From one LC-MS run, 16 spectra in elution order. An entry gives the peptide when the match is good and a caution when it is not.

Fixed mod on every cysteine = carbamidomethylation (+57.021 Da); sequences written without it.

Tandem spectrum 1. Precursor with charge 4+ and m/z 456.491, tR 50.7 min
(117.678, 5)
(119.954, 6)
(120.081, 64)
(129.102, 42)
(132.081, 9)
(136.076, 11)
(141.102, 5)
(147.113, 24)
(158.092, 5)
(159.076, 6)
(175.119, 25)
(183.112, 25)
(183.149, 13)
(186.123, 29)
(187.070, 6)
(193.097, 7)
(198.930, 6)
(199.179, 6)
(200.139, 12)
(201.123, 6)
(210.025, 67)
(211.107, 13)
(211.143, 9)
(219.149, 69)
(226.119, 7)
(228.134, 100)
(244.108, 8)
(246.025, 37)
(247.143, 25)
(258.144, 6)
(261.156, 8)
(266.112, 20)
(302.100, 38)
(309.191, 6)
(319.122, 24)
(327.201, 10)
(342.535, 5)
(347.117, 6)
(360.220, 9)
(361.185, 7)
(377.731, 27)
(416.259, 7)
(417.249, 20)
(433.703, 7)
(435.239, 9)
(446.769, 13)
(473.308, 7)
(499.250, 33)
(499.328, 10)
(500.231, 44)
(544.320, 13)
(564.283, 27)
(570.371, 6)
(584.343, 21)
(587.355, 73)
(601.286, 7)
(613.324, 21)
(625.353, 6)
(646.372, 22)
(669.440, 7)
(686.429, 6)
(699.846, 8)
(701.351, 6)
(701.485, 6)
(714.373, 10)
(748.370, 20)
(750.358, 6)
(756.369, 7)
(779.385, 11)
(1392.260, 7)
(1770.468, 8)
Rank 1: LNVPGAGKNEGATIGHMR at M+1, probable
Identified fragments: 228.13 b2, 500.23 y4, 499.25 y15^3, 175.12 y1, 613.32 y5, 748.37 y15^2, 211.11 b2-NH3, 200.14 a2, 714.37 y6, 327.20 b3, 699.85 y14^2, 226.12 internal PGA, 309.19 b3-H2O, 158.09 y1-NH3

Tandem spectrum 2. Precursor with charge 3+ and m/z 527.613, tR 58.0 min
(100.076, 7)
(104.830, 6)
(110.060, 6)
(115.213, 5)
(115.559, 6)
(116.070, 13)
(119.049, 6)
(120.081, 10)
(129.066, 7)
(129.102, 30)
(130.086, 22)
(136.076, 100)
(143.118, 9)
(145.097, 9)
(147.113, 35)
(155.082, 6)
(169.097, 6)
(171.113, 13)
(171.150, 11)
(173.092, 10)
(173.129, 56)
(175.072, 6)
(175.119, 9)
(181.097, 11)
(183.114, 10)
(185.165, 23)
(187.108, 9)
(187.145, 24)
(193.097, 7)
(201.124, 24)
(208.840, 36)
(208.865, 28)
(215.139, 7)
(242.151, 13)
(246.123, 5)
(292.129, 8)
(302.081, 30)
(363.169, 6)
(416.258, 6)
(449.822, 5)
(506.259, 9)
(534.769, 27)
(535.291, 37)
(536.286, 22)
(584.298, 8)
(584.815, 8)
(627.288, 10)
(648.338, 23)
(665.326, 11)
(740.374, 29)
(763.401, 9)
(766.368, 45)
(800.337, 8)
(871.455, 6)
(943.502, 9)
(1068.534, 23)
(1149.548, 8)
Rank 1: ATIGAVGN(+0.98)EQHELIK, probable
Identified fragments: 147.11 y1, 129.10 y1-H2O, 534.77 y9^2, 187.15 y3^2, 648.34 y12^2, 1068.53 y9, 130.09 y1-NH3, 242.15 internal IGA, 173.09 b2, 145.10 a2, 506.26 y8^2, 584.30 y10^2, 155.08 b2-H2O

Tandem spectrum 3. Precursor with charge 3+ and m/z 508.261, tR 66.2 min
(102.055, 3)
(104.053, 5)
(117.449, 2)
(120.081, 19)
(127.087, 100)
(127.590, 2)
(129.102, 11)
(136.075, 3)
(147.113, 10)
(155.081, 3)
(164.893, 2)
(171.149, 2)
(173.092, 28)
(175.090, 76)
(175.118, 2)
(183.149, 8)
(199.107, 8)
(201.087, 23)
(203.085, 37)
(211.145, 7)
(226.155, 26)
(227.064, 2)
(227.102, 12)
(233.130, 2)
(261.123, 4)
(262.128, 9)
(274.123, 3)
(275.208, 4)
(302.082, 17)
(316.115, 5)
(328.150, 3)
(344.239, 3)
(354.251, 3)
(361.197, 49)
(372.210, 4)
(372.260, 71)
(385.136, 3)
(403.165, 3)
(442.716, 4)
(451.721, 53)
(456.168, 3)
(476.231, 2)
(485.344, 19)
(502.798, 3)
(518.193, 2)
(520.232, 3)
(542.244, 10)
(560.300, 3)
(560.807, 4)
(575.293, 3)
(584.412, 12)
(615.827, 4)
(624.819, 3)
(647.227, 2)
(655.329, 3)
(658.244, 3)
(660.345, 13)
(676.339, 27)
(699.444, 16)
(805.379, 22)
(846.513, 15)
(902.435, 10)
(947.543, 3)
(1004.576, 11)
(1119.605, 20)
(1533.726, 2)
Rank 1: AMAEDGTFDVLPKK at M+1, secure
Identified fragments: 175.09 a2, 372.26 y3, 203.09 b2, 173.09 internal AE-CO, 226.16 internal PK, 201.09 internal AE, 1119.61 y10, 120.08 imm F, 485.34 y4, 699.44 y6, 846.51 y7, 660.35 y12^2, 584.41 y5, 1004.58 y9, 129.10 y1-H2O, 147.11 y1, 183.15 internal LP-CO, 211.15 internal LP, 316.12 internal AED, 104.05 imm M, 275.21 y2, 560.81 y10^2 13C, 615.83 y11-H2O^2, 274.12 b3, 354.25 y3-H2O, 947.54 y8, 102.06 imm E, 403.17 b4, 560.30 y10^2, 502.80 y9^2, 624.82 y11^2, 658.24 b7-H2O, 518.19 b5

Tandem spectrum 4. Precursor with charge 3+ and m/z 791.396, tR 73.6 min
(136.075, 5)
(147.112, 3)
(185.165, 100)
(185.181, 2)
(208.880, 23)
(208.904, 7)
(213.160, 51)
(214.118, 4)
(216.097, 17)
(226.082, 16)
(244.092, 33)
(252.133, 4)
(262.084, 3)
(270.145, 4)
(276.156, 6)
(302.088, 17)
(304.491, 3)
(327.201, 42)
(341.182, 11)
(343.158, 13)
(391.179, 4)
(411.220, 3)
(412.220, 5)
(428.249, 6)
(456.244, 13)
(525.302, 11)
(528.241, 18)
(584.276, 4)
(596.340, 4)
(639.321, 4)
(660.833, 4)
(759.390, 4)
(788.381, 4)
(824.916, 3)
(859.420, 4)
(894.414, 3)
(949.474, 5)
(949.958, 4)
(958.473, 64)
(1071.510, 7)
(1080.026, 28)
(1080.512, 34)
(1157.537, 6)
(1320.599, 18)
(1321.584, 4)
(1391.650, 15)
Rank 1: IVNEPTAAALAYGLDKTDHDEK at M+1, secure
Identified fragments: 185.17 a2, 958.47 y18^2, 213.16 b2, 327.20 b3, 244.09 internal NE, 1080.03 y20^2, 1320.60 y11, 528.24 y4, 216.10 internal NE-CO, 226.08 internal NE-H2O, 1391.65 y12, 343.16 internal VNE, 456.24 b4, 341.18 internal PTAA, 525.30 internal PTAAAL, 1071.51 y20-NH3^2, 276.16 y2, 428.25 a4, 1157.54 y10, 949.47 y18-H2O^2, 412.22 internal PTAAA, 136.08 imm Y, 859.42 y16^2, 214.12 internal VN, 788.38 y14^2, 270.15 internal PTA, 949.96 y18-NH3^2, 391.18 y3, 252.13 internal PTA-H2O, 147.11 y1

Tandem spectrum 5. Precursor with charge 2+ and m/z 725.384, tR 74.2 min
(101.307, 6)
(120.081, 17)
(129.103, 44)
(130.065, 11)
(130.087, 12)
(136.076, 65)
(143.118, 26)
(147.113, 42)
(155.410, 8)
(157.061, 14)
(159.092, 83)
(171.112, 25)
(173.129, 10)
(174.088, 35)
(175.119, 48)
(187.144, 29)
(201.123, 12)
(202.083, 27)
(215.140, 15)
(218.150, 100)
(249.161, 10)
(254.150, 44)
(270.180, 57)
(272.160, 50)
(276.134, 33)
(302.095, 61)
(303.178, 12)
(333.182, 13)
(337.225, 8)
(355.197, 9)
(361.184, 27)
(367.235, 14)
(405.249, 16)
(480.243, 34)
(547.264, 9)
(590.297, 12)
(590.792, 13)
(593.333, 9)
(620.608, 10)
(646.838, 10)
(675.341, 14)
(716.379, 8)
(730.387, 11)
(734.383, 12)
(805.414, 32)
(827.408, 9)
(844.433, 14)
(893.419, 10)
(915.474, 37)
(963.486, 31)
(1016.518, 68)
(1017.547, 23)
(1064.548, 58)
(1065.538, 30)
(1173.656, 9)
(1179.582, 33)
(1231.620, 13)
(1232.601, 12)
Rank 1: VGLYTANHLFDAK at M+1, secure
Identified fragments: 218.15 y2, 1016.52 y9, 136.08 imm Y, 270.18 b3, 129.10 a2, 147.11 y1, 915.47 y8, 480.24 y4, 1179.58 y10, 143.12 internal GL-CO, 171.11 internal GL, 120.08 imm F, 844.43 y7, 675.34 y12^2, 1231.62 b11, 333.18 y3, 201.12 y2-NH3, 130.09 y1-NH3, 590.30 y10^2, 730.39 y6, 646.84 y11^2, 593.33 y5, 827.41 y7-NH3, 716.38 precursor-NH3^2

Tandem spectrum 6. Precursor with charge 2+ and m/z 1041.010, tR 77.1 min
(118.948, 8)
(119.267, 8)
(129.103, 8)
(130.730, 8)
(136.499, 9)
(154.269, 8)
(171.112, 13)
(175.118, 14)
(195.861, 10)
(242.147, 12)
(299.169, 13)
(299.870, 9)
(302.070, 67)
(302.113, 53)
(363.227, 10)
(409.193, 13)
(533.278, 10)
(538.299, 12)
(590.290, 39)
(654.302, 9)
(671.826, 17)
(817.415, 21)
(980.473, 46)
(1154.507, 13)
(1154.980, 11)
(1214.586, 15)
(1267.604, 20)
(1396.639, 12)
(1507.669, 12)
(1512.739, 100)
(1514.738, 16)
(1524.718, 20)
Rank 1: AGINTVQELTNKSEADMMK at M+1, probable
Identified fragments: 1524.72 y13, 1267.60 y11, 409.19 y3, 1154.51 y10, 1507.67 y13-NH3, 1396.64 y12, 538.30 b6-H2O, 242.15 b3, 129.10 y1-H2O

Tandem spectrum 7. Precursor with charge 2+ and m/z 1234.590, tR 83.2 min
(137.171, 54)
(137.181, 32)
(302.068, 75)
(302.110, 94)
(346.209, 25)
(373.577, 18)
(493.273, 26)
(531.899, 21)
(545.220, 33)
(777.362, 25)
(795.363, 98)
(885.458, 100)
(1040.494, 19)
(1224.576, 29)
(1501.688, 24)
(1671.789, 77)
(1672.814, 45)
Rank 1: ETGADAIHPGYGFLAENETFAQK at M+2, uncertain
Identified fragments: 795.36 b8, 1671.79 y15, 545.22 b6, 1224.58 precursor-H2O^2, 493.27 y4, 346.21 y3, 777.36 b8-H2O

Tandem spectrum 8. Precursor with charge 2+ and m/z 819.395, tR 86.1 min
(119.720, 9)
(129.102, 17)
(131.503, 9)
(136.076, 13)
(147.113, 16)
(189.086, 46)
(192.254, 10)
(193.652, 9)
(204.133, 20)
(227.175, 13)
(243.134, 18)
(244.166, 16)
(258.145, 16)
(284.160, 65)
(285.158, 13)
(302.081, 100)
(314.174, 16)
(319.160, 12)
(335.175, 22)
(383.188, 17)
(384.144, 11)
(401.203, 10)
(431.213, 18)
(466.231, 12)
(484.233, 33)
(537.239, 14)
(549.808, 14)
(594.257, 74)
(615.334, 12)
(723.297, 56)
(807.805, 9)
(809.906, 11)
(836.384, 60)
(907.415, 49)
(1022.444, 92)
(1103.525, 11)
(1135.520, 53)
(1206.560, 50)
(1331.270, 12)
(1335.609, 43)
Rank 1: TSIEALDALEGSDMGK at M+1, secure
Identified fragments: 1022.44 y10, 594.26 y6, 284.16 b3-H2O, 836.38 y8, 723.30 y7, 1135.52 y11, 1206.56 y12, 907.42 y9, 189.09 b2, 1335.61 y13, 484.23 b5-H2O, 335.18 y3, 204.13 y2, 243.13 internal IE, 431.21 b4, 129.10 y1-H2O, 147.11 y1, 537.24 y5, 615.33 b6, 401.20 internal SIEA

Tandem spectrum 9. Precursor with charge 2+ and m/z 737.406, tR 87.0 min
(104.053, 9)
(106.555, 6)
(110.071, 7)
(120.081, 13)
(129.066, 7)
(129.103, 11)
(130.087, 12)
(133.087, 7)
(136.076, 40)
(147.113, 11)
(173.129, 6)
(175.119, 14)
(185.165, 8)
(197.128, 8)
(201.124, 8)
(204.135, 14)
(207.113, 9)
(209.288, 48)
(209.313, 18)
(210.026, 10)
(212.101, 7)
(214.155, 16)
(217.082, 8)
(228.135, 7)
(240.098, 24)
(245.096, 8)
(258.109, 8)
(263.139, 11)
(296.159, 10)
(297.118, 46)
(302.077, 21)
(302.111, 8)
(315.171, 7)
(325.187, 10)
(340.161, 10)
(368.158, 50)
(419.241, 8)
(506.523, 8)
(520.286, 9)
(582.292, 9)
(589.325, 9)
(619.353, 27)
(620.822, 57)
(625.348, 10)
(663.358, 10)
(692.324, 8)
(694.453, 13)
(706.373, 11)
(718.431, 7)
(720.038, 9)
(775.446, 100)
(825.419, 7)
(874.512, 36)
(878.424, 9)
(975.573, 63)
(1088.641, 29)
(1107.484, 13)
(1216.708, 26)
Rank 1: EQGALTVGVVTRPF, secure
Identified fragments: 775.45 y7, 975.57 y9, 368.16 b4-H2O, 297.12 b3-H2O, 874.51 y8, 1088.64 y10, 619.35 y5, 1216.71 y12, 240.10 b2-H2O, 120.08 imm F, 263.14 y2, 582.29 b6-H2O, 520.29 y4, 258.11 b2, 201.12 internal TV, 419.24 y3, 718.43 y6, 129.07 internal GA, 173.13 internal TV-CO

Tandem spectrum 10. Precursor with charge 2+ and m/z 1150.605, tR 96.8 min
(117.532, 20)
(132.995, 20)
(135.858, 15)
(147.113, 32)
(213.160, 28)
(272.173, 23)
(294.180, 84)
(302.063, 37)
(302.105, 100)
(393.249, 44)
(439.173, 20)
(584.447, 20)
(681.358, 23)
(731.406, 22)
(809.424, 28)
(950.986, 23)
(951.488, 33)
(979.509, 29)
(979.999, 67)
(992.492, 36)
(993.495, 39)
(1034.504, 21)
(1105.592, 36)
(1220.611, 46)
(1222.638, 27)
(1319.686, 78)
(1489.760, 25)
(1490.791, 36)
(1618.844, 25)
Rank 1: VLQGPGEGAGIVDIGDEQAVVFK at M+2, secure
Identified fragments: 294.18 y2, 1319.69 y12, 1220.61 y11, 393.25 y3, 993.50 y9 13C, 992.49 y9, 1105.59 y10, 951.49 y19^2 13C, 147.11 y1, 979.51 b11, 213.16 b2, 809.42 b9, 950.99 y19^2, 681.36 b7, 1034.50 y21-H2O^2

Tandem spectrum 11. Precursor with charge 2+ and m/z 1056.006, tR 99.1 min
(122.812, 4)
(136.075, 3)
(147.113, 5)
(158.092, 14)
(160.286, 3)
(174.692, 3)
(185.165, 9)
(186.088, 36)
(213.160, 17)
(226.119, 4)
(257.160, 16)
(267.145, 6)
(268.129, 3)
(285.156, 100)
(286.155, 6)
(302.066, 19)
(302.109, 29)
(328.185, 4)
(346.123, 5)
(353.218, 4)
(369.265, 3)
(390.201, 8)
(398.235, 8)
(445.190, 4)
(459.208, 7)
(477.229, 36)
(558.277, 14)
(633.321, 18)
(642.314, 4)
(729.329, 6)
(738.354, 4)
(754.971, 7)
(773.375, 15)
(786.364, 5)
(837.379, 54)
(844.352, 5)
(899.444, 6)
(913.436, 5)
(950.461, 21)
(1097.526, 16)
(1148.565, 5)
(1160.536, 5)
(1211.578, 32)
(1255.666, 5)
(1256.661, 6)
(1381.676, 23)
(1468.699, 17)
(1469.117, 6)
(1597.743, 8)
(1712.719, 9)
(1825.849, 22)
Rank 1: NAVLDESGINFIGM(+15.99)GVSGGEK at M+1, secure
Identified fragments: 285.16 b3, 837.38 y9, 477.23 y5, 186.09 b2, 1211.58 y12, 1381.68 y14, 1825.85 y18, 950.46 y10, 633.32 y7, 213.16 internal VL, 1468.70 y15, 1097.53 y11, 257.16 a3, 773.38 y9-CH4SO, 558.28 y6-H2O, 158.09 a2, 185.17 internal VL-CO, 390.20 y4, 398.24 b4, 1597.74 y16, 899.44 b9, 729.33 b7, 267.15 b3-H2O, 1160.54 b11, 786.36 b8, 147.11 y1, 913.44 y18^2, 445.19 internal LDES, 642.31 b6, 328.19 internal VLD, 268.13 b3-NH3

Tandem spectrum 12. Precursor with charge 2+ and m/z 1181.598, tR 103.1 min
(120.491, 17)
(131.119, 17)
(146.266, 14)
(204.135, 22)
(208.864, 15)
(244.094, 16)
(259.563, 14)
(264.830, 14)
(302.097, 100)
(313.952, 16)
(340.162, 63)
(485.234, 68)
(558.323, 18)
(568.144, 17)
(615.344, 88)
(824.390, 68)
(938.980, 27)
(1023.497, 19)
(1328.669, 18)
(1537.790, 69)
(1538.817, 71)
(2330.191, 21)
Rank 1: AGLQDPNQPLGTFM(+15.99)FLGPTGVGK at M+1, uncertain
Identified fragments: 615.34 y7, 1537.79 y15, 485.23 b5, 824.39 b8, 340.16 internal PNQ, 938.98 y18^2, 204.14 y2, 558.32 y6, 244.09 internal QD

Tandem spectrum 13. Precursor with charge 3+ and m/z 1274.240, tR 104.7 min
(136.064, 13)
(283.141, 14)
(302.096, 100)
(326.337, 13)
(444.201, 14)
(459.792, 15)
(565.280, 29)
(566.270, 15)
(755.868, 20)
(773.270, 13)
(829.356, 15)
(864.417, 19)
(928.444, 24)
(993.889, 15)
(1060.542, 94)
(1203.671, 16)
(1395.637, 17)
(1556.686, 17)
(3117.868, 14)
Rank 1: AEASDVANAVFDGTDATMLSGESANGDYPVEAVATM(+15.99)AR at M+1, uncertain; alternatively AEASDVANAVFDGTDATMLSGESAN(+0.98)GDYPVEAVATM(+15.99)AR, outside chance
Identified fragments, taking the likeliest candidate: 1060.54 y10, 565.28 y5, 928.44 b10, 864.42 y8, 1395.64 y13, 829.36 b9, 283.14 y5^2

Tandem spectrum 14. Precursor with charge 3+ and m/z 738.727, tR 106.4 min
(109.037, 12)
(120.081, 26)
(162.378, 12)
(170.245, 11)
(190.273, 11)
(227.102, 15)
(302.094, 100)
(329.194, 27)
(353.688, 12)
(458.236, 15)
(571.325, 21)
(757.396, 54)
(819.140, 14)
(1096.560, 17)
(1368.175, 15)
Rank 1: EKITAANLEFPEIWIEPGR at M+1, probable
Identified fragments: 757.40 y6, 329.19 y3, 120.08 imm F, 571.33 y5, 1096.56 y9, 227.10 internal PE, 458.24 y4

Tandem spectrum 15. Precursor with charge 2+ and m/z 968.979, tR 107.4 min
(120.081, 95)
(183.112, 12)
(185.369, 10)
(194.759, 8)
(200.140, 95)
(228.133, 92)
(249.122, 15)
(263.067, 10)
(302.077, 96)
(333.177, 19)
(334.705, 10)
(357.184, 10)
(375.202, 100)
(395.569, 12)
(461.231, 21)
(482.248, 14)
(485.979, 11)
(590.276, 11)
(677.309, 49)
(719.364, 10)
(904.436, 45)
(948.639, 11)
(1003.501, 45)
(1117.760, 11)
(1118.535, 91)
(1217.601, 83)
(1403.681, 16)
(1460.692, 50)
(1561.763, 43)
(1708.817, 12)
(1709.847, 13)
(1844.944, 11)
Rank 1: NLFTGWVDVNLSEQGEK at M+1, secure
Identified fragments: 375.20 b3, 120.08 imm F, 200.14 a2, 228.13 b2, 1118.54 y10, 1217.60 y11, 1460.69 y13, 677.31 y6, 1003.50 y9, 904.44 y8, 1561.76 y14, 461.23 y4, 333.18 y3, 1403.68 y12, 249.12 internal FT, 1708.82 y15, 590.28 y5

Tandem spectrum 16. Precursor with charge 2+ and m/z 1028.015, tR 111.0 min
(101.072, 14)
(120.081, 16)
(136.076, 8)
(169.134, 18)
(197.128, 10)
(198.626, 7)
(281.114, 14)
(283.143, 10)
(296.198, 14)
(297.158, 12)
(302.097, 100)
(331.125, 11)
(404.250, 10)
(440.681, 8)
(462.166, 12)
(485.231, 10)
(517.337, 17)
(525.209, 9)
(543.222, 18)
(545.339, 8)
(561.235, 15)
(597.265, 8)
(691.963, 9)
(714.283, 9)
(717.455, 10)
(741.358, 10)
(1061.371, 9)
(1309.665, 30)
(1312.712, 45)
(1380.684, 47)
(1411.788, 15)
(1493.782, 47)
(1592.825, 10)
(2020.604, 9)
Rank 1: GSADMVLADDNFTTVLSAVK at M+1, probable
Identified fragments: 302.10 internal ADD, 1380.68 y13, 1493.78 y14, 1309.67 y12, 543.22 b6-H2O, 517.34 y5, 120.08 imm F, 561.24 b6, 462.17 b5, 331.13 b4, 404.25 y4, 717.46 y7

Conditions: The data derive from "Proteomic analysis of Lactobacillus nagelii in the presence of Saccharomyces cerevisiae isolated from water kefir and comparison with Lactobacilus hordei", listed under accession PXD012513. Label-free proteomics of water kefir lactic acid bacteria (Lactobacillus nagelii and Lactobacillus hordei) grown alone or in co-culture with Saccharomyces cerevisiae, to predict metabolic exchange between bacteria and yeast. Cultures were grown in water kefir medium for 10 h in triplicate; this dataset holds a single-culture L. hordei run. Cultures TCA-precipitated, acetone washed, urea lysis with glass-bead disruption, DTT reduction, chloroacetamide alkylation, trypsin digestion, C18 desalting; nanoLC C18 120 min gradient on Q Exactive HF, data-dependent HCD, label-free. Sample conditions: organism: Liquorilactobacillus hordei; strain: TMW 1.1822; material: whole culture cells; treatment: none (single culture); time: 10 hour; medium: water kefir medium. The digest was prepared with trypsin. The instrument was Q Exactive HF, and the fragmentation method was HCD.